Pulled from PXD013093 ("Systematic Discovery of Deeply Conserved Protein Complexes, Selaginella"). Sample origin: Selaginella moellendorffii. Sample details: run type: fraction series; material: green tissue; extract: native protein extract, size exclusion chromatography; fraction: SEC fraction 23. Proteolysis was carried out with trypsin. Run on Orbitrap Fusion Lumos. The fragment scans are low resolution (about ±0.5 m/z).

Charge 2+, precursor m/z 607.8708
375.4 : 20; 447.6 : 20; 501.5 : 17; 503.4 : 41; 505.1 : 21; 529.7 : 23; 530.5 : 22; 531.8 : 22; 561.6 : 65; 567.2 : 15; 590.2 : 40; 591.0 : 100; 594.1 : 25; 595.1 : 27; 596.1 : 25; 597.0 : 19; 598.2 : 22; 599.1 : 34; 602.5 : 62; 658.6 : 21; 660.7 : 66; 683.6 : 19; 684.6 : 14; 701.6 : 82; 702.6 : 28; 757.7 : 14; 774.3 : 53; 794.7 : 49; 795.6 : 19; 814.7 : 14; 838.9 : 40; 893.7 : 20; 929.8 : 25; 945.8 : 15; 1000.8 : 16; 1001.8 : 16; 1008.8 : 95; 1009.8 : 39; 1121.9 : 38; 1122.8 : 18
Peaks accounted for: 658.6: y6 | 757.7: y7 | 945.8: y9 | 599.1: precursor-H2O^2
Shortlist: {"GVLSTVEGVLLK": "75%"}